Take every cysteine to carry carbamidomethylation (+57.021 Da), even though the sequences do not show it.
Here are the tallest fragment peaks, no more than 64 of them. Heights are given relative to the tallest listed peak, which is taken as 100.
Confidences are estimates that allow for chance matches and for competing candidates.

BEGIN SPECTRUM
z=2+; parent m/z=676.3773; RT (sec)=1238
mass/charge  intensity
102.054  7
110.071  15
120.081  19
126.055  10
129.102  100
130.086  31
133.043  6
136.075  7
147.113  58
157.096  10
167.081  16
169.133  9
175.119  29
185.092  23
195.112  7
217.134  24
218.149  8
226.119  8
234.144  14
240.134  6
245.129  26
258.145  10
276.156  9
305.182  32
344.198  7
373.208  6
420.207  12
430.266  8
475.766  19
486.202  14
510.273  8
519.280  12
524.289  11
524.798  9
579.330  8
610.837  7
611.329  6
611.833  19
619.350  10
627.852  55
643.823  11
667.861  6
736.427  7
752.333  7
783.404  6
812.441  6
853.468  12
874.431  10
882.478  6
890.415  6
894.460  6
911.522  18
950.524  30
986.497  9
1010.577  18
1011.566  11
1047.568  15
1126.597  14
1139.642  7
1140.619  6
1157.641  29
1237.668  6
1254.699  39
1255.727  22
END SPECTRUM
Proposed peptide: PPFVVRHVDSAK (0.99)
Share of listed intensity explained: 59%
Backbone bonds with an ion: 10 of 11
Order not fixed by the main ion series: R6-H7
Annotation:
110.071,immonium H
120.081,immonium F
129.102,y1-H2O
130.086,y1-NH3
147.113,y1
195.112,b2
217.134,int. PF-CO
218.149,y2
245.129,int. PF
305.182,y3
344.198,int. PFV
420.207,y4
519.280,y5
524.289,b9^2+
579.330,y10^2+
619.350,y11-NH3^2+
627.852,y11^2+
667.861,precursor-NH3^2+
736.427,int. PFVVRH
812.441,y7
911.522,y8
1010.577,y9
1047.568,b9
1139.642,y10-H2O
1140.619,y10-NH3
1157.641,y10
1237.668,y11-NH3
1254.699,y11

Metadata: Experimental condition: run type: standard. The fragmentation method was HCD. The sample consists of synthetic peptides.